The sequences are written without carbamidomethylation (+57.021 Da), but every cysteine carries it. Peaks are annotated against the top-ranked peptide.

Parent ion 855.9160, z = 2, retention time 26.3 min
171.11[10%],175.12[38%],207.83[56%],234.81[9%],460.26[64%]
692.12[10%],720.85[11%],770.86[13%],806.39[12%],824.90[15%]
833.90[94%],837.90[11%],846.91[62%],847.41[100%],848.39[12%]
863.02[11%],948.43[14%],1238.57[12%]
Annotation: y1 +R at 175.12, y3 +RE at 460.26, y14++ at 770.86, y15++ +A at 806.39, b2 +VA at 171.11, b9 at 847.41, y8-NH3 at 948.43, precursor-H2O++ at 846.91
Interpretation: VATGQSTTTSTTDRER - highly likely
Modifications: none
Calculated mass: 1709.8180 Da
Share of listed intensity explained: 56%
From protein: Lysyl tRNA synthetase-like protein (RAM_08690, A0A9R0U739)
Observed mass: 1709.817 Da
Order not fixed by the main ion series: T3-T9, S10-D13, R14-E15

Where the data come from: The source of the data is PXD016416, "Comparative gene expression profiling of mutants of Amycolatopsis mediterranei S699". Taxon: Amycolatopsis mediterranei S699. Recorded for this sample: material: cells. Peptides were produced with trypsin as the protease. For these measurements the instrument was Q Exactive.